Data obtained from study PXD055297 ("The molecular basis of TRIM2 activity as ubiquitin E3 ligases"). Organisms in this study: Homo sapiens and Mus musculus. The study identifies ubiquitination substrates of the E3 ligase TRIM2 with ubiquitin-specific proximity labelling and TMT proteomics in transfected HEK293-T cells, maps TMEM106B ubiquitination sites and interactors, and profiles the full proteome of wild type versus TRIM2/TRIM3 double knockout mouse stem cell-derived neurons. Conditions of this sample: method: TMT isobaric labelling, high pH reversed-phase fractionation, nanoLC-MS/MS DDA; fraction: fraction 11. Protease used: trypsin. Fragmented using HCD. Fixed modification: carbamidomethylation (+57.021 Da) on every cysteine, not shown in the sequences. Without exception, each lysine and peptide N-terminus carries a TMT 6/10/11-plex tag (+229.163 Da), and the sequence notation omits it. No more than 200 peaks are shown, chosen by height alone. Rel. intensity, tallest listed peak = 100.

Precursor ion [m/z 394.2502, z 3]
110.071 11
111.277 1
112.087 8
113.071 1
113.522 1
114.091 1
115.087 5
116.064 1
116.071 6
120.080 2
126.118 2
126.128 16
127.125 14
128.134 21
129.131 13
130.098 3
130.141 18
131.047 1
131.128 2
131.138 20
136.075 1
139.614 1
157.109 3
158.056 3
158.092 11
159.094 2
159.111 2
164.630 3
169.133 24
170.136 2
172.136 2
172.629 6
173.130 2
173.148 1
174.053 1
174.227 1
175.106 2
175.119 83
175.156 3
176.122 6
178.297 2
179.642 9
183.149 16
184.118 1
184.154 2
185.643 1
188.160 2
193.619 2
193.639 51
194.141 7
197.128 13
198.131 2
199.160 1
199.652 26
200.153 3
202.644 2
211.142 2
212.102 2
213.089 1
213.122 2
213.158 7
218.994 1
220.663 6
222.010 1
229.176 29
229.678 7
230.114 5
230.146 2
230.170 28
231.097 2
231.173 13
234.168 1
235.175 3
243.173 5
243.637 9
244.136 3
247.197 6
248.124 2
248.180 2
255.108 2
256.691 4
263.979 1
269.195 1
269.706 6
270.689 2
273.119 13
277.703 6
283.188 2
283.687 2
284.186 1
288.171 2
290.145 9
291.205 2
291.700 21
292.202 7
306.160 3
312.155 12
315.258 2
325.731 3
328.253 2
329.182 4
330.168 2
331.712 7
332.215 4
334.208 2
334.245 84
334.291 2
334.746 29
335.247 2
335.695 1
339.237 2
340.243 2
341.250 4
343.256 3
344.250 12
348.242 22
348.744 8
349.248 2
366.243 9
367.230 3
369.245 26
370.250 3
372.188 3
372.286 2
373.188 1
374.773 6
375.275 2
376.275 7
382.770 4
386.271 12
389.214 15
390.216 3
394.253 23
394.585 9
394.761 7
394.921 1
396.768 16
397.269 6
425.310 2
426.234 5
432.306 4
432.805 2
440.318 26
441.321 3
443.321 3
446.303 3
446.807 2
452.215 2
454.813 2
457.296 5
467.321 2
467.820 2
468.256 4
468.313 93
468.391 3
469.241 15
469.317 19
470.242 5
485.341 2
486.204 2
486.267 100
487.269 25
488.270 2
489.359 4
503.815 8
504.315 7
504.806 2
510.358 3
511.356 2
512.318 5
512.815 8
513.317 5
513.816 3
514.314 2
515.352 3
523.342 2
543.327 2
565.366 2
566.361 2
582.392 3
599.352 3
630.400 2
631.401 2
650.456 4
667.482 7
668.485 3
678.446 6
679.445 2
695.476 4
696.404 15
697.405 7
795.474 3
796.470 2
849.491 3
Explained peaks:
175.119,y1 +R
290.145,y2 +D
389.214,y3 +V
486.267,y4 +P
243.637,y4(2+)
599.352,y5 +I
696.404,y6 +P
795.474,y7 +V
386.271,b1 +R
193.639,b1(2+)
485.341,b2 +V
243.173,b2(2+)
582.392,b3 +P
291.700,b3(2+)
695.476,b4 +I
348.242,b4(2+)
396.768,b5(2+) +P
446.303,b6(2+) +V
503.815,b7(2+) +D
157.109,y1-18
158.092,y1-17
273.119,y2-17
372.188,y3-17
468.256,y4-18
469.241,y4-17
468.313,b2-17
234.168,b2-18(2+)
565.366,b3-17
283.188,b3-17(2+)
678.446,b4-17
339.237,b4-18(2+)
667.482,a4
394.253,prec(3+)
169.133,int VP-28
183.149,int PI-28
197.128,int VP
211.142,int PI
312.155,int PVD
112.087,imm. R-17
230.170,whole tag
126.118,tag reporter
126.128,tag reporter
127.125,tag reporter
128.134,tag reporter
129.131,tag reporter
130.141,tag reporter
131.138,tag reporter
159.094,y1-17 iso1
170.136,int VP-28 iso1
176.122,y1 iso1
184.154,int PI-28 iso1
194.141,b1(2+) iso1
198.131,int VP iso1
244.136,y4(2+) iso1
292.202,b3(2+) iso1
348.744,b4(2+) iso1
349.248,b4(2+) iso2
373.188,y3-17 iso1
390.216,y3 iso1
394.585,prec(3+) iso1
394.921,prec(3+) iso2
397.269,b5(2+) iso1
446.807,b6(2+) iso1
469.317,b2-17 iso1
470.242,y4-17 iso1
487.269,y4 iso1
488.270,y4 iso2
504.315,b7(2+) iso1
668.485,a4 iso1
679.445,b4-17 iso1
697.405,y6 iso1
796.470,y7 iso1
Hits:
1. RVPIPVDR | very high
Calculated monoisotopic mass: 1179.7291 Da
Error: -0.3 ppm
Intensity explained: 61%
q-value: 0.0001
Neutral mass: 1179.729 Da
Order not fixed by the main ion series: none